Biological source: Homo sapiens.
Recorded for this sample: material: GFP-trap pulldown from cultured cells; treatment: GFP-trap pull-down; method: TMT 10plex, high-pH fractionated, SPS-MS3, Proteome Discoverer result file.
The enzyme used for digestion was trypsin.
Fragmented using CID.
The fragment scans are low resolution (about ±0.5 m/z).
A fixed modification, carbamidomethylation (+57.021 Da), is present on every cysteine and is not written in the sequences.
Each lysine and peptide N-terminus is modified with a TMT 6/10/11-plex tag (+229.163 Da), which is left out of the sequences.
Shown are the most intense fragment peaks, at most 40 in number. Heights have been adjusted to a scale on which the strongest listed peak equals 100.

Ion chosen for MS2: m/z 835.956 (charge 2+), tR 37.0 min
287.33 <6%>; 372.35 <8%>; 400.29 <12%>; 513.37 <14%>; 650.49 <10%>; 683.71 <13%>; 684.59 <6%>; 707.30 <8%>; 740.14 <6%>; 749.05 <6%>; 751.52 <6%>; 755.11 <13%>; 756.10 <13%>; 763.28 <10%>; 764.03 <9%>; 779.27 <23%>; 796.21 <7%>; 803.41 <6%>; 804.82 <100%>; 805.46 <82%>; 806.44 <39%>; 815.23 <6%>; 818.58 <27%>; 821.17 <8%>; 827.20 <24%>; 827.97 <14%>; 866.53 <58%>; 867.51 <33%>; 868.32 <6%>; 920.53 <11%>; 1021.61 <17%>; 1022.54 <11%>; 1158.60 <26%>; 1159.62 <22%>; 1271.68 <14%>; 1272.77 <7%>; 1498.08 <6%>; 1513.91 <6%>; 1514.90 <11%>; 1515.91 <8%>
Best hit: GILHTDSQSQSLR
ID confidence: 0.99
PTMs: only the fixed ones
Calculated monoisotopic mass: 1669.8950 Da
Explained intensity: 57%
Bonds covered: 7 of 12
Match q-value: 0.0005
From protein: Tyrosine-protein phosphatase non-receptor type 14 (PTPN14, Q15678)
Location: 455-467
Neutral mass: 1669.897 Da
Residues whose order the peaks leave open: S7-L12
Assigned peaks:
287.33 → b1
372.35 → a2
400.29 → b2
513.37 → b3
650.49 → b4
749.05 → b12++
751.52 → b5
805.46 → y7
806.44 → y7 isotope
827.20 → p-H2O++
866.53 → b6
867.51 → b6 isotope
920.53 → y8
1021.61 → y9
1022.54 → y9 isotope
1158.60 → y10
1159.62 → y10 isotope
1271.68 → y11
1272.77 → y11 isotope